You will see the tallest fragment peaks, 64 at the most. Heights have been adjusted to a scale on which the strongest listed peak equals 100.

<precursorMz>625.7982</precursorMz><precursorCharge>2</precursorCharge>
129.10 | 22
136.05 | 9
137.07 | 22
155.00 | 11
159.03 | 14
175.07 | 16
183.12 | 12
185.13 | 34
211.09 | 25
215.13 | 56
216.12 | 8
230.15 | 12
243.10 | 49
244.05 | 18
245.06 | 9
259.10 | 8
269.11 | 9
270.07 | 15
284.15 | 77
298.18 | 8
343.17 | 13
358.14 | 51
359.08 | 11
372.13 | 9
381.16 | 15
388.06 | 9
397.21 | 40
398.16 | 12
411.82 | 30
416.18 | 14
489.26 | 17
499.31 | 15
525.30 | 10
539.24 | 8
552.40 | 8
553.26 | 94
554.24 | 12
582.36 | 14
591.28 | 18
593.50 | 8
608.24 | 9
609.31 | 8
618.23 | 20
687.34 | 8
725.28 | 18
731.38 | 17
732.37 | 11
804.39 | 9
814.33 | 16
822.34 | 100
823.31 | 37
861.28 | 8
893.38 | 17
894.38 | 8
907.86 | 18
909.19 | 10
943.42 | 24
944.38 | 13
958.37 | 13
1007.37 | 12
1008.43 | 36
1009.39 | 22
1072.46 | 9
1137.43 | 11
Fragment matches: y1 185.13; y2 284.15; y5 553.26; y7 725.28; y8 822.34; y8²⁺ 411.82; y9 893.38; y10 1008.43; y11 1137.43; b2 243.10; b3 358.14; y3-H2O 381.16; y8-H2O 804.39; a2 215.13; b3 13C 359.08; y5 13C 554.24; y8 13C 823.31; y9 13C 894.38; y10 13C 1009.39
Potential peptides:
* IEDAPGDGPDVR(+10) - 99%
Mods: a heavy SILAC label on R12 | Calculated mass: 1249.5814 Da | Error: +0.3 ppm | Intensity explained: 53% | Precursor neutral mass: 1249.582 Da

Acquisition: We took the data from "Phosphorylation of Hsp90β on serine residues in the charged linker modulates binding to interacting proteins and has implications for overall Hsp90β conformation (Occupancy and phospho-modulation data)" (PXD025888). Origin (species): Homo sapiens. The data come from Orbitrap Fusion. MS2 resolution: low (0.5 m/z tolerance).